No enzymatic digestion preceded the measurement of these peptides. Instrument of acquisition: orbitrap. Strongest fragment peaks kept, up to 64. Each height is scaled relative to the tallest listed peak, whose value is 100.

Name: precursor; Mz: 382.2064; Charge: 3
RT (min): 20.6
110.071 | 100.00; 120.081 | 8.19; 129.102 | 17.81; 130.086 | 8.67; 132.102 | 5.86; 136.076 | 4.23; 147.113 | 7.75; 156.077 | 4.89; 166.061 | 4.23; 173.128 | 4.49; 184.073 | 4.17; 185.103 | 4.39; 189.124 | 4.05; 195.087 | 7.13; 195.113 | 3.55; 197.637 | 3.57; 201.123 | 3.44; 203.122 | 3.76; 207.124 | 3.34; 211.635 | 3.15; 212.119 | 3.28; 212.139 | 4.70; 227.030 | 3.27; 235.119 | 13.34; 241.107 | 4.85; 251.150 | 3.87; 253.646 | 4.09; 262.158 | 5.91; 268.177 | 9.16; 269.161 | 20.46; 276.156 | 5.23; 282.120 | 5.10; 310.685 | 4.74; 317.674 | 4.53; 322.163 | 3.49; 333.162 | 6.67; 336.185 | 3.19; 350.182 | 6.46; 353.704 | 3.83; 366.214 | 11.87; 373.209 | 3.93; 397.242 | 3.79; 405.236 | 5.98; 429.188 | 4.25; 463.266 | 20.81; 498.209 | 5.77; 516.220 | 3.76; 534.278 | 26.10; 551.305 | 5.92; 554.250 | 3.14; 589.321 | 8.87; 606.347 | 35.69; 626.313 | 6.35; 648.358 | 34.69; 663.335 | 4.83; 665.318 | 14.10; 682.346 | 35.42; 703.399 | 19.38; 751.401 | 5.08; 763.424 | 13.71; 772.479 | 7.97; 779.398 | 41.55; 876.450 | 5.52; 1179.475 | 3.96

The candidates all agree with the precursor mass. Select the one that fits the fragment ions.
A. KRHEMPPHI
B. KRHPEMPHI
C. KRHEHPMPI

Best fit: A

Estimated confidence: very strong, 99%
Ion assignments: 110.071 = imm. H | 132.102 = y1 | 195.113 = internal PP | 203.122 = b3-NH3++ | 207.124 = internal PH-CO | 211.635 = b3++ | 235.119 = internal PH | 251.150 = y2-H2O | 268.177 = b2-NH3 | 269.161 = y2 | 276.156 = b4++ | 333.162 = b5-NH3++ | 366.214 = y3 | 405.236 = b3-NH3 | 463.266 = y4 | 534.278 = b4-NH3 | 551.305 = b4 | 554.250 = internal RHEM | 665.318 = b5-NH3 | 682.346 = b5 | 751.401 = a6 | 779.398 = b6 | 876.450 = b7